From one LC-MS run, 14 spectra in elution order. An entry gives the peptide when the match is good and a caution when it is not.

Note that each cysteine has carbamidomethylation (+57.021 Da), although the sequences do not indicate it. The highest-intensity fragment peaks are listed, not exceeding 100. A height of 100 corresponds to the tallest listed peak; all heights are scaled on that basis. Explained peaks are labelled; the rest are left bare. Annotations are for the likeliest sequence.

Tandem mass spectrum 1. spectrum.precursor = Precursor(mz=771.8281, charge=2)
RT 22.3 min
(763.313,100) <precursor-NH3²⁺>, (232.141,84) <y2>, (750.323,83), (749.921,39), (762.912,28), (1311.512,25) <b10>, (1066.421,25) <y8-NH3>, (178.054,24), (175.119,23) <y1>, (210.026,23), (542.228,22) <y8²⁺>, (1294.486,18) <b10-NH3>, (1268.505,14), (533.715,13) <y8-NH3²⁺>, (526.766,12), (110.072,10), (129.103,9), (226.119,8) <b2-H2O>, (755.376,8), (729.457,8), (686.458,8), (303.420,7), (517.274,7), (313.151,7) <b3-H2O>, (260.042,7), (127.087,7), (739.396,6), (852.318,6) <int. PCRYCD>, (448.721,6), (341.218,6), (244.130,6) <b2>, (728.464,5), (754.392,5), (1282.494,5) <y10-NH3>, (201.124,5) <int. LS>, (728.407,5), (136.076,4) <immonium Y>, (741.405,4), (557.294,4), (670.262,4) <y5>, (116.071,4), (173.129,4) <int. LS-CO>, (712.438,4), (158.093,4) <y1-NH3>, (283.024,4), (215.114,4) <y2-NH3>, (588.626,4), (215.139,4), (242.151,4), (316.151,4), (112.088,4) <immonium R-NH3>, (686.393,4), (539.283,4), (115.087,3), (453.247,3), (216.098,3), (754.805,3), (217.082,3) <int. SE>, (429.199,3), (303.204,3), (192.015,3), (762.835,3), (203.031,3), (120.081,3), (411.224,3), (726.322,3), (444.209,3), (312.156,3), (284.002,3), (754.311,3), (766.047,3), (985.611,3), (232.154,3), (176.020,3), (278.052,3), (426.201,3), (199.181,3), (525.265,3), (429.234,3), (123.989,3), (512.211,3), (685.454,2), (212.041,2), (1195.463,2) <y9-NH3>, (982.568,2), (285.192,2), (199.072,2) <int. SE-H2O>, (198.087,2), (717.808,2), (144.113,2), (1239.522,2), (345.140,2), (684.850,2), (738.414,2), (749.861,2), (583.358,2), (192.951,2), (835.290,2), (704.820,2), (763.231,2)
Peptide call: [Carbamyl]-SLSEPCRYCDGR
Confidence: 40%
Lower-ranked matches: something unlisted - 60%

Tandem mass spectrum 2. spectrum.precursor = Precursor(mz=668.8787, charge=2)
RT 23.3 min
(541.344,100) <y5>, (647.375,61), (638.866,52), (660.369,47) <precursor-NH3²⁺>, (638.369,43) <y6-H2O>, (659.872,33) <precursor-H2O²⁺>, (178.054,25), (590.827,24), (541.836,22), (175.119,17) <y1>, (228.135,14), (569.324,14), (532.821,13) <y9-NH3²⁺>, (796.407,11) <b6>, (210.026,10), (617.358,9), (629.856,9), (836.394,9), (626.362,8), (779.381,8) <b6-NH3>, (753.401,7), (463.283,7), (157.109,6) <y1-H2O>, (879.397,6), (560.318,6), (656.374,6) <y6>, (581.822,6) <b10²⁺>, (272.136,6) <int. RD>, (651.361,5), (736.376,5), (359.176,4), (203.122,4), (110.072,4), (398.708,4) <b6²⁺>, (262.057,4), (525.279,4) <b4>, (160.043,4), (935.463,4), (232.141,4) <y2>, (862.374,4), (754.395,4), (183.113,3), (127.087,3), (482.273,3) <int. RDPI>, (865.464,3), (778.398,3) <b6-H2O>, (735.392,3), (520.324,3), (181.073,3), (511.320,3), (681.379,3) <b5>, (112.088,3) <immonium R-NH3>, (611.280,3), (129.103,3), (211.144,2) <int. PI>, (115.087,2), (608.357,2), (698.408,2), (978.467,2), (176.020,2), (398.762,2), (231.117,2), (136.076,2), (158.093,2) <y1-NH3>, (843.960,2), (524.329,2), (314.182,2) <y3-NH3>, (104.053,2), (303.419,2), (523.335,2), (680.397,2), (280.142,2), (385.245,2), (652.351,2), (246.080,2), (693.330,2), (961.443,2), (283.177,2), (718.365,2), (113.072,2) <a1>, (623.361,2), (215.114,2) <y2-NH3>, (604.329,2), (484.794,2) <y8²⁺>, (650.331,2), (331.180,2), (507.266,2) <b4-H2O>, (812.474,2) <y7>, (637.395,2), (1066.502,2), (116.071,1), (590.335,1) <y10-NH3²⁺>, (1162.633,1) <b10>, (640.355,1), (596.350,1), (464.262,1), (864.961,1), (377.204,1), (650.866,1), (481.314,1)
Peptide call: [Carbamyl]-PDLRRDPIVGR
Confidence: 90%
Intensity explained: 45% | From protein: Galactose-1-phosphate uridylyltransferase (galT, A0A0S4KP82)

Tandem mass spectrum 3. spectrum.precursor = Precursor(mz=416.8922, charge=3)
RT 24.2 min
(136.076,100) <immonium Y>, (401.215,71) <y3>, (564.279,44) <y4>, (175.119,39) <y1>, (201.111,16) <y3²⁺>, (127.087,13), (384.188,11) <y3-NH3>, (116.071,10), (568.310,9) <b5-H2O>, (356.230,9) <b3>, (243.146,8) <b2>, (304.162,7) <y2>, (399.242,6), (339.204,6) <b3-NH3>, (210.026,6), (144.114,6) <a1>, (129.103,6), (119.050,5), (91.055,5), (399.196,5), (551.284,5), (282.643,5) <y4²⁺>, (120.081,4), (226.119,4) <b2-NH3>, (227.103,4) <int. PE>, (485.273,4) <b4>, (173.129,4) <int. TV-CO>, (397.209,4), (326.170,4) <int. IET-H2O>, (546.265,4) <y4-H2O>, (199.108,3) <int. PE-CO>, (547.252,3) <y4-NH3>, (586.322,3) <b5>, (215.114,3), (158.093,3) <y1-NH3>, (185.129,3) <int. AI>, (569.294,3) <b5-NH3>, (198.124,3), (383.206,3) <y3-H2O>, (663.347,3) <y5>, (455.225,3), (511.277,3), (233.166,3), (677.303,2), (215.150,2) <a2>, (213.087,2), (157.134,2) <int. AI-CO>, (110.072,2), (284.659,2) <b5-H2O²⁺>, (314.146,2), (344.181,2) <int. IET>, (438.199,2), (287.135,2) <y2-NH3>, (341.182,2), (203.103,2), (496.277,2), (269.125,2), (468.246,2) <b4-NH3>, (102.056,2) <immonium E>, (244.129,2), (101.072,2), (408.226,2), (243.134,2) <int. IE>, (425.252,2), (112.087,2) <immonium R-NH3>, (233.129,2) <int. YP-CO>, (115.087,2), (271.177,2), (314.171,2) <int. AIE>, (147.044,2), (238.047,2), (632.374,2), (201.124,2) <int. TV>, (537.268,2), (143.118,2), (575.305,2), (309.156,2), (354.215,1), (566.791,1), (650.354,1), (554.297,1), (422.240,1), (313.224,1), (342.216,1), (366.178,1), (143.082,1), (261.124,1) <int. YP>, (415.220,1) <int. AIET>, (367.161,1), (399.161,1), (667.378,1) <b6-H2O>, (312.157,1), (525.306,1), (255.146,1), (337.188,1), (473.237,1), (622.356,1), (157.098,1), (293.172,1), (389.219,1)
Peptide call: [Carbamyl]-KAIETVYPER
Confidence: 60%
Lower-ranked matches: K[Carbamyl]AIETVYPER - 20%; something unlisted - 20%
The site of the modification is ambiguous.

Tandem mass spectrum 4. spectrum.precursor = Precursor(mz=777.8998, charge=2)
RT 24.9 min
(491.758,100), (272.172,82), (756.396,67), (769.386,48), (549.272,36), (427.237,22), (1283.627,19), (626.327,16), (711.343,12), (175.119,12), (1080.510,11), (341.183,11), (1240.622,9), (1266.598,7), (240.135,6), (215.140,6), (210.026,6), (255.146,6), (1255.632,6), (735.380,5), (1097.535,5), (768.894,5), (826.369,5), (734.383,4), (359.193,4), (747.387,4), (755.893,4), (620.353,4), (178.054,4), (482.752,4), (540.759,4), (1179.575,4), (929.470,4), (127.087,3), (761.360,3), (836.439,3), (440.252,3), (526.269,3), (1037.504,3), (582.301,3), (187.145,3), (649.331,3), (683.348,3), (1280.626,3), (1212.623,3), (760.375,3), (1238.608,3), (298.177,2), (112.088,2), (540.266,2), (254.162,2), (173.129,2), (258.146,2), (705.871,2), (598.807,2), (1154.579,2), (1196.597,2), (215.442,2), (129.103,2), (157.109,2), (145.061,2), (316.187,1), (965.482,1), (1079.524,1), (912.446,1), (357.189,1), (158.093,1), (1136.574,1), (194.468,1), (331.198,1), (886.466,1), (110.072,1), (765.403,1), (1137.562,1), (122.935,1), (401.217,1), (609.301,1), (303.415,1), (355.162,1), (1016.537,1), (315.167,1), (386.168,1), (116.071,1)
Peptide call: not identified

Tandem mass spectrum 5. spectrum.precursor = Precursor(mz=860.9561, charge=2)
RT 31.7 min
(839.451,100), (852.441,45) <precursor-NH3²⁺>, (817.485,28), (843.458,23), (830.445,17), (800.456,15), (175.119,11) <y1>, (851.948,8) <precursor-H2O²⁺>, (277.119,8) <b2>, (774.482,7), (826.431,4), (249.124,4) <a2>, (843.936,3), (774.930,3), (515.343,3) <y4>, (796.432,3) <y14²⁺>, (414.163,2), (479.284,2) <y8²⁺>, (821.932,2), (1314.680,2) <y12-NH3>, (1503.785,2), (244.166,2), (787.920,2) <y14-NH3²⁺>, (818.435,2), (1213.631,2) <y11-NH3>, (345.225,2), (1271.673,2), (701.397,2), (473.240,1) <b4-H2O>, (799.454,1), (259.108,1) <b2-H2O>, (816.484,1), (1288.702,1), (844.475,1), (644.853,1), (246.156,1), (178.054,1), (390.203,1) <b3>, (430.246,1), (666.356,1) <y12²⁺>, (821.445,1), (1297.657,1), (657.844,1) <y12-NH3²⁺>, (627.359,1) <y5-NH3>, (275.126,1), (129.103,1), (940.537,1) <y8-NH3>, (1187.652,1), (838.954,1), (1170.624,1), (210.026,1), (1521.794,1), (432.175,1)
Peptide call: EFITGSEAAK[Carbamyl]EAIRR
Confidence: 40%
Lower-ranked matches: something unlisted - 60%

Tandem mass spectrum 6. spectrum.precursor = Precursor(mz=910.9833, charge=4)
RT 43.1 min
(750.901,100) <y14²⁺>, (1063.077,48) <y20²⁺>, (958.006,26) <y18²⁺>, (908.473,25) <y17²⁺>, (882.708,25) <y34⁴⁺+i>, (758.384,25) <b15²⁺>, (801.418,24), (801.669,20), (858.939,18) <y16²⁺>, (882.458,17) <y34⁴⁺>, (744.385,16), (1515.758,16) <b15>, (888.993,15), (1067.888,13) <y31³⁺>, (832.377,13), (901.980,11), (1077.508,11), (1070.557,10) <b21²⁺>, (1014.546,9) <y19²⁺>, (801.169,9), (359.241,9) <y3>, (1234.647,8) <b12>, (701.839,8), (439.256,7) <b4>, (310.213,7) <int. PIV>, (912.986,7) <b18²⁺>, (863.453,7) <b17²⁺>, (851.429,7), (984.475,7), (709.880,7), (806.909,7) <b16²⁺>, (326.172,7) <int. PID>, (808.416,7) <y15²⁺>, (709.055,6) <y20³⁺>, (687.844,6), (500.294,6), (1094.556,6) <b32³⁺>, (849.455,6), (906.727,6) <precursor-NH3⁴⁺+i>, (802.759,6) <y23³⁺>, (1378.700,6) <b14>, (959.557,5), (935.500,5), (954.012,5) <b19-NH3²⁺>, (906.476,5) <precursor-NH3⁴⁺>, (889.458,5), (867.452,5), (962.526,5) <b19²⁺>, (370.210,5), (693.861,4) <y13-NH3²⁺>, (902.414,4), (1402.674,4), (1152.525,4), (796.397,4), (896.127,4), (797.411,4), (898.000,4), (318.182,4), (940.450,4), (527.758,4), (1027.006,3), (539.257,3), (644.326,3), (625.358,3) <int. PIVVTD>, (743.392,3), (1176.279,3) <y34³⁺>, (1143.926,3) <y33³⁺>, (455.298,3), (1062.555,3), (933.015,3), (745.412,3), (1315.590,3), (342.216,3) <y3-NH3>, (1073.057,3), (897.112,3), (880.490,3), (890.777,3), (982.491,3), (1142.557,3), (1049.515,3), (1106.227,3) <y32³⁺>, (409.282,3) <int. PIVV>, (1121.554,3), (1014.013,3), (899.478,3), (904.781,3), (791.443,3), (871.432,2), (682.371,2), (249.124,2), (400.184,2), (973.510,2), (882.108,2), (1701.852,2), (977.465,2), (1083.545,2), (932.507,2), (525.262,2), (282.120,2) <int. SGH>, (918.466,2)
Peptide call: IPIDPAIREGGDSGHPIVVTDPTSPQAAAFRDIAR with an M+1 precursor
Confidence: 90%
Intensity explained: 59% | From protein: Iron-sulfur cluster carrier protein (mrp, A0A0S4KV61)

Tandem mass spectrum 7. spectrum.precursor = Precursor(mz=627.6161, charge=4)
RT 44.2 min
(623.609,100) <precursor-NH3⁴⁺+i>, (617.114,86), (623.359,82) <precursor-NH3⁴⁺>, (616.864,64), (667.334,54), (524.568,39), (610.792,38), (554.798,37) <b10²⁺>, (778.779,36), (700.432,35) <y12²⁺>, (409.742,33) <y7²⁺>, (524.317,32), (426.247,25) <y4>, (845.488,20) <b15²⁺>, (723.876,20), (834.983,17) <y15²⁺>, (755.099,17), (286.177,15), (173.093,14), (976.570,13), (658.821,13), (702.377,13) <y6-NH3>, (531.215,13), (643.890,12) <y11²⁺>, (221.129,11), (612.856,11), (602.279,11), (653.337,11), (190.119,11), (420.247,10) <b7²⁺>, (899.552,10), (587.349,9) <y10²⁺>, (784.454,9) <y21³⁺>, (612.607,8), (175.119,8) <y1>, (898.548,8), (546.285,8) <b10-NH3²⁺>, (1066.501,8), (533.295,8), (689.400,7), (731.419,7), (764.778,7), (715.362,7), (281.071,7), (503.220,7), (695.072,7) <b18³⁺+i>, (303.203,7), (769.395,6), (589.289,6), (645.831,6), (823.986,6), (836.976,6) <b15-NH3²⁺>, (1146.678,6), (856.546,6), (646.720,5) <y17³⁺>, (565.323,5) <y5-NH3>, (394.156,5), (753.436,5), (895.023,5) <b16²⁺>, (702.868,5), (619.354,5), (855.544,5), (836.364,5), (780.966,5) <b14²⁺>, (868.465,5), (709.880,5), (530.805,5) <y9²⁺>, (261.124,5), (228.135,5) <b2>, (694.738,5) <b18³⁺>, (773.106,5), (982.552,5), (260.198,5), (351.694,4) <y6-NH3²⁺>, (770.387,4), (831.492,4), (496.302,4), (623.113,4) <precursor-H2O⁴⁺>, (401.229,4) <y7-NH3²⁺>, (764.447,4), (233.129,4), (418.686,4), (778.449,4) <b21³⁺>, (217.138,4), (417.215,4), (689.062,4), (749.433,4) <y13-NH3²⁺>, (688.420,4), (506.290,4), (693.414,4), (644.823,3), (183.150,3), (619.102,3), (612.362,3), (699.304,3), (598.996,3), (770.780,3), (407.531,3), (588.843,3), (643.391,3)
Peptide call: [Carbamyl]-IAADRLRPGDIILLEVHRPGPR
Confidence: 65%
Lower-ranked matches: something unlisted - 35%

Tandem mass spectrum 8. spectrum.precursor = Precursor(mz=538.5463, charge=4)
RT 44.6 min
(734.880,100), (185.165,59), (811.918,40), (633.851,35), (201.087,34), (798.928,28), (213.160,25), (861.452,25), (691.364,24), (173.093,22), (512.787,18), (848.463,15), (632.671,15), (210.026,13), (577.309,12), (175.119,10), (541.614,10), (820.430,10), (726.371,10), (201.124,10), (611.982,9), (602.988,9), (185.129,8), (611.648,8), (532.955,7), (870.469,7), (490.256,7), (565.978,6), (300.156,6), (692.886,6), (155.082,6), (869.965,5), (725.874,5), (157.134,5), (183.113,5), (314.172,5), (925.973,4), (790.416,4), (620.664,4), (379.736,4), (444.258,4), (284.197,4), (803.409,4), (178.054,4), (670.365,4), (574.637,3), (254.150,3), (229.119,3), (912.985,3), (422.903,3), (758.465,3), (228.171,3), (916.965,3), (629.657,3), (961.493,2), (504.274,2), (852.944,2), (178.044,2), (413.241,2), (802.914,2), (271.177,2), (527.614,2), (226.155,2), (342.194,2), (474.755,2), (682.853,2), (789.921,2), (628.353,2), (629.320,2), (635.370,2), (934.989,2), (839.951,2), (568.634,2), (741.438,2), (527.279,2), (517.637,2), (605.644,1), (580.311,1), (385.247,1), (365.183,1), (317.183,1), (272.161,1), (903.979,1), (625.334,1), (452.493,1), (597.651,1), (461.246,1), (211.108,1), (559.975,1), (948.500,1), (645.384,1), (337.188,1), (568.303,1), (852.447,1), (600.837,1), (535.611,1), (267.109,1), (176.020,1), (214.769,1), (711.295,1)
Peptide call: not identified

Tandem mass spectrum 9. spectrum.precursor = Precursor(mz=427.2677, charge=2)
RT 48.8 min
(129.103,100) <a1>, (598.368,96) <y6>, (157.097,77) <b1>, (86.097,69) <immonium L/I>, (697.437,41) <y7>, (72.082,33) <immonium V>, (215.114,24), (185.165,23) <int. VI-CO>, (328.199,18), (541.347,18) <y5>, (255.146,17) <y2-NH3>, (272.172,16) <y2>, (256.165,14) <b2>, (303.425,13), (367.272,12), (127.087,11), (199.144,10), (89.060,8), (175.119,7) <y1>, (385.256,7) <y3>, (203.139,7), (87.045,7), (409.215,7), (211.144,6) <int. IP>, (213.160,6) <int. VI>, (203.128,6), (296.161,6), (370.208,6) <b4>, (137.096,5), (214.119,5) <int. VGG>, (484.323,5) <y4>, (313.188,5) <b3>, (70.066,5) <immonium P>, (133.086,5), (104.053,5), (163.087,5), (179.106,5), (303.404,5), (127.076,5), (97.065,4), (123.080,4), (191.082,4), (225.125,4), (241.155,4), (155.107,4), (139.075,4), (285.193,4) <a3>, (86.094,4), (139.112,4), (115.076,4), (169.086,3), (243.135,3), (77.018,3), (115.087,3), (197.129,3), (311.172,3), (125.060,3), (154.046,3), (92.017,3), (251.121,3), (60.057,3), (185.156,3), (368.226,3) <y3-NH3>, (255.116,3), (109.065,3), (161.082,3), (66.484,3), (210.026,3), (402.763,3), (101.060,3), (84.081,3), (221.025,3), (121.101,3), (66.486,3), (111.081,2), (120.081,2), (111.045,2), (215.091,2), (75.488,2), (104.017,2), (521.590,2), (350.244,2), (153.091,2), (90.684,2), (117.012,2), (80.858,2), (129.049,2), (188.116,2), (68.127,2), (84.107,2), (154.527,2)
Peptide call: [Carbamyl]-IVGGVIPR
Confidence: 90%
Intensity explained: 65% | From protein: Elongation factor G (fusA, A0A0S4KT37)

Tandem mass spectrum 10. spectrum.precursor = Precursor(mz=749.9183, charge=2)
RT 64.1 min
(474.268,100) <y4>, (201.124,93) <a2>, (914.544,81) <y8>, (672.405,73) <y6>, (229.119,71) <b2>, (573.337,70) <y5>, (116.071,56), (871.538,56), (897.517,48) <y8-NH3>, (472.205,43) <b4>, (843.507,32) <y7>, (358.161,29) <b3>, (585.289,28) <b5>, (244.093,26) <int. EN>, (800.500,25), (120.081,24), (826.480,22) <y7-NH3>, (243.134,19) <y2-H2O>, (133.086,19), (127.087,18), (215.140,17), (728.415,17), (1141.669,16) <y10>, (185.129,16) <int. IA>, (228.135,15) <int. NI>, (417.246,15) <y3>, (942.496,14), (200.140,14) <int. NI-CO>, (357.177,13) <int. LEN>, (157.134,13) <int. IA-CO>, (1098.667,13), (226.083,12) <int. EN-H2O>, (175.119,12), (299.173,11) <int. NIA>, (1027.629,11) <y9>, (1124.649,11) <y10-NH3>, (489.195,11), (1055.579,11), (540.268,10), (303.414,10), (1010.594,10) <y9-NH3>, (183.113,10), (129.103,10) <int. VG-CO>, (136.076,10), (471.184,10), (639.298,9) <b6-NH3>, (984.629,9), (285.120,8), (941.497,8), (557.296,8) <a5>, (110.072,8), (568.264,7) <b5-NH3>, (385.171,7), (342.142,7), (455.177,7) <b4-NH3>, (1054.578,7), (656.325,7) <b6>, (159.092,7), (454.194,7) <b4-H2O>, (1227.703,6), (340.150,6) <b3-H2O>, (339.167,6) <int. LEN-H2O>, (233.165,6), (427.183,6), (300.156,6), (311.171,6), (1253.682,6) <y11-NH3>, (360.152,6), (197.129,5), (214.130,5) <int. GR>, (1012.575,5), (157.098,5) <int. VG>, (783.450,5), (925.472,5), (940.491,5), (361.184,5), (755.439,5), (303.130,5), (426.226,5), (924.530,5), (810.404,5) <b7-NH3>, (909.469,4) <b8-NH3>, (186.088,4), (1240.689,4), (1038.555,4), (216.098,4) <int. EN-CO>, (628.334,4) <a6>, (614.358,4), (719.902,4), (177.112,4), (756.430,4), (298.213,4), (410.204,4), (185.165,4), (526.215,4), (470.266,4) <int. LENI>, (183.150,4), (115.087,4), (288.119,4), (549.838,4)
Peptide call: DLENIAK[Carbamyl]VVGREL
Confidence: 90%
Intensity explained: 64% | From protein: Phospho-2-dehydro-3-deoxyheptonate aldolase (aroF, A0A0S4KUY1)

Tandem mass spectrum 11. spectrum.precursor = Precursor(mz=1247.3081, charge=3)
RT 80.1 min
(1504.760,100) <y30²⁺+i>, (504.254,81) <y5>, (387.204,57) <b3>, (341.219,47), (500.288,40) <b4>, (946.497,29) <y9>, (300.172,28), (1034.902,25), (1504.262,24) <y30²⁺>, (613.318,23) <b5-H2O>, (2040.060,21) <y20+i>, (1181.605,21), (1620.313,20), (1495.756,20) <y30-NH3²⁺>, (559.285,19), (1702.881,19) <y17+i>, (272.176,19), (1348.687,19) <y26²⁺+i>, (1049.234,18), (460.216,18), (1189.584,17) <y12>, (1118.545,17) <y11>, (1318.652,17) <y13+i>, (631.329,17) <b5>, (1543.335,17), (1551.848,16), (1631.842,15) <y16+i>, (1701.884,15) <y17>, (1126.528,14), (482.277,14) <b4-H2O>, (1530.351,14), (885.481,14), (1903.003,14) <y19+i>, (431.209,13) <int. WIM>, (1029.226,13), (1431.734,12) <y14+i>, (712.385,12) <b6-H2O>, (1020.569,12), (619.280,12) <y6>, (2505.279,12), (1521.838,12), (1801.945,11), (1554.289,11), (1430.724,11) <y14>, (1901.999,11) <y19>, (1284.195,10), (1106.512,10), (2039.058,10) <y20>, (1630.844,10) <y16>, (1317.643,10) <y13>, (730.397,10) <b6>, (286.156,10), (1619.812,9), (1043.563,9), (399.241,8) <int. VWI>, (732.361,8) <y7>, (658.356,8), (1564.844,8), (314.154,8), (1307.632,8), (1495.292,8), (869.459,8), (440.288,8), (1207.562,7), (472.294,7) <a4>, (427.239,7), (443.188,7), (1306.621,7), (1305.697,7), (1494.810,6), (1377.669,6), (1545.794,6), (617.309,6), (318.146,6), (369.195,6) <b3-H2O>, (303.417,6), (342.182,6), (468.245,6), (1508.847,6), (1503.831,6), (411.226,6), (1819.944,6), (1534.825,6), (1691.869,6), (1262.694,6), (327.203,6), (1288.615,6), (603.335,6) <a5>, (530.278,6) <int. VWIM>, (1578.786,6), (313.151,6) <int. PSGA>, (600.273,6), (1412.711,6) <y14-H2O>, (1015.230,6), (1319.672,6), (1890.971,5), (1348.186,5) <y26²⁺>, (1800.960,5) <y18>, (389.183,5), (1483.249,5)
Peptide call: TVWIMVPSGAPTEETVHTVASLLQAGDTIIDGGNTR with an M+3 precursor
Confidence: 99%
Intensity explained: 53% | From protein: Putative 6-phosphogluconate dehydrogenase YqeC (yqeC, A0A0S4KWT0)

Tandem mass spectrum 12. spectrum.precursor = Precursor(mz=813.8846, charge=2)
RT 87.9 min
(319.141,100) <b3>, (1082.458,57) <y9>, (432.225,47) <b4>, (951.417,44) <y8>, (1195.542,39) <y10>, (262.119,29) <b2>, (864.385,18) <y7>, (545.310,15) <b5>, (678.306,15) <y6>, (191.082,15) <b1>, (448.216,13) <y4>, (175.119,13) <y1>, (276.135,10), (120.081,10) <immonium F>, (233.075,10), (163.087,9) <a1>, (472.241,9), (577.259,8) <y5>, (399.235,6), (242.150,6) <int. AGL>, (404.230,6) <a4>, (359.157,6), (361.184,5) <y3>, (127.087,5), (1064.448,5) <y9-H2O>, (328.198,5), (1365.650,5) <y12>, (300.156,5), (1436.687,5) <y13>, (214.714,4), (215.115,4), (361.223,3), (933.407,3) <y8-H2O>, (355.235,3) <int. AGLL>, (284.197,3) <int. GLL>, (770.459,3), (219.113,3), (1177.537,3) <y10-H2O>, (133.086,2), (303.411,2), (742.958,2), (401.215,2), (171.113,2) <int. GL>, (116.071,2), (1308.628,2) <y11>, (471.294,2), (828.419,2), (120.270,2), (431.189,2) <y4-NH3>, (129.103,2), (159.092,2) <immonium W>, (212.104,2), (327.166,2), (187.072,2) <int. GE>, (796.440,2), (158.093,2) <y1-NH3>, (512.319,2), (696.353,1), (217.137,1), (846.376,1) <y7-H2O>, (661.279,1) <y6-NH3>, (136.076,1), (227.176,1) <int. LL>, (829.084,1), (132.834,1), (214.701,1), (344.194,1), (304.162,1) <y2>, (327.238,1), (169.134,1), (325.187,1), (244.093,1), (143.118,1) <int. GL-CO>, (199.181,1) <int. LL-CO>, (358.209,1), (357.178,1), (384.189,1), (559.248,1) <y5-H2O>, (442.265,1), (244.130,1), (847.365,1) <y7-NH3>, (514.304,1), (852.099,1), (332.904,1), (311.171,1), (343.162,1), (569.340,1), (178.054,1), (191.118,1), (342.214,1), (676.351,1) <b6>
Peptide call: [Carbamyl]-FAGLLMSWTESGER
Confidence: 90%
Intensity explained: 79% | From protein: Ammonia monooxygenase, subunit B (amoB, A0A0S4KWM9)

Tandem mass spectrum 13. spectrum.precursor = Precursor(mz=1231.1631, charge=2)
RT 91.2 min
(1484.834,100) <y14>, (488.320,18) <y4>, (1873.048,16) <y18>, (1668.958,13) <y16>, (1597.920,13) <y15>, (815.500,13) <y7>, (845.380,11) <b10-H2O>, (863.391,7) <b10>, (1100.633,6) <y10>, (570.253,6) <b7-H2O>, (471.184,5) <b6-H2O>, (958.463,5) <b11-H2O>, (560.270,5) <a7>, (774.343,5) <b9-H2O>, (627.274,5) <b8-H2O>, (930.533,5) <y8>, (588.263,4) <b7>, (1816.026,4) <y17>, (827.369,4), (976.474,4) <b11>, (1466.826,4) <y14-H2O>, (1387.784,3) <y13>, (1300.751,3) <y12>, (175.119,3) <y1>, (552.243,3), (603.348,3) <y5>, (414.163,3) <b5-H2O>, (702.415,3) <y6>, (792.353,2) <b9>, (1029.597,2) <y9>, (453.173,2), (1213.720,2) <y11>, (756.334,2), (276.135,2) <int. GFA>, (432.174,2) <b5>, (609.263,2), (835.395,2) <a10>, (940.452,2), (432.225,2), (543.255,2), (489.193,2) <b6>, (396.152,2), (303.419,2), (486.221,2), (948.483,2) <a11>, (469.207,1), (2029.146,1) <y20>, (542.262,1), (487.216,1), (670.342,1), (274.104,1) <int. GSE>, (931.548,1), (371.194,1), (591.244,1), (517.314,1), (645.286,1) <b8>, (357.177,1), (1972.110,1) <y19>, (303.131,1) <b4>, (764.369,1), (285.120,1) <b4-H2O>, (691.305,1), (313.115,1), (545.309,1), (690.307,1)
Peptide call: TGGSEGVGFAIPSSIAVDIVDSLLR with an M+1 precursor
Confidence: 99%
Intensity explained: 88% | From protein: Protease Do (degP, A0A0S4KWP4)

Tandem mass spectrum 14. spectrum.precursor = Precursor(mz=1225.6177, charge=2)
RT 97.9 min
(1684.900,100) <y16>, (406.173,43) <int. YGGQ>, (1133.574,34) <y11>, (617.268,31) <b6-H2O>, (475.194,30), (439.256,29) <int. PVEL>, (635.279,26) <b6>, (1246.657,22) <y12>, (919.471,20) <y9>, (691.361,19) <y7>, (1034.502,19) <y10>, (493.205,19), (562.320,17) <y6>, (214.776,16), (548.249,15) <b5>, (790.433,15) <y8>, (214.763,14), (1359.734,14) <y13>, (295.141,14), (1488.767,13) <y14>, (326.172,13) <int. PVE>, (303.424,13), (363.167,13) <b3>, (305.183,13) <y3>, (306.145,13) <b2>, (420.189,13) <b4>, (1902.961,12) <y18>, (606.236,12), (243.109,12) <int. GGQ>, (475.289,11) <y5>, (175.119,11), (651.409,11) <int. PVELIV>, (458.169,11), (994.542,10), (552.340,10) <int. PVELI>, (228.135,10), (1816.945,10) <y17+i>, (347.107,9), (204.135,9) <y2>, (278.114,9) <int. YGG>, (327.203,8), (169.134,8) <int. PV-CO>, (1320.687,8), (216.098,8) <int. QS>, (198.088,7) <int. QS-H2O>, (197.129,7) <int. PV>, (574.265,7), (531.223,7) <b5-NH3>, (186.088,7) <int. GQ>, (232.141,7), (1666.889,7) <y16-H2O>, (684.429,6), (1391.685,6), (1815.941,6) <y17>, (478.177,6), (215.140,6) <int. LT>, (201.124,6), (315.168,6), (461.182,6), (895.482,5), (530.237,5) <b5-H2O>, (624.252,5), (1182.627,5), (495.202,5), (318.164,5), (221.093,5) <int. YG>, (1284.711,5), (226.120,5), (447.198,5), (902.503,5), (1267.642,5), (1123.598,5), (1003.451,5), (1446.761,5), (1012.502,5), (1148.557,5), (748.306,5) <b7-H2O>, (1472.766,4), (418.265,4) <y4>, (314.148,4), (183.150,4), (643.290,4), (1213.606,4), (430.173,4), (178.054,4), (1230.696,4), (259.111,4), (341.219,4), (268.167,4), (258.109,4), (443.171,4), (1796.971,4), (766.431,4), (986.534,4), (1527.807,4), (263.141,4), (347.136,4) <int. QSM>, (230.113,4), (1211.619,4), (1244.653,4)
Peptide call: [Carbamyl]-VYGGQSMPVELIVDEVESGLTGK
Confidence: 85%
Lower-ranked matches: something unlisted - 15%
Intensity explained: 62% | From protein: 2-oxoglutarate:ferredoxin oxidoredutase alpha subunit (forA, A0A0S4KPW9)

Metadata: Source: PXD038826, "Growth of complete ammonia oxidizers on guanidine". The origin of the sample is Candidatus Nitrospira inopinata. Digestion enzyme: trypsin. Instrument = Q Exactive HF; fragmentation = HCD.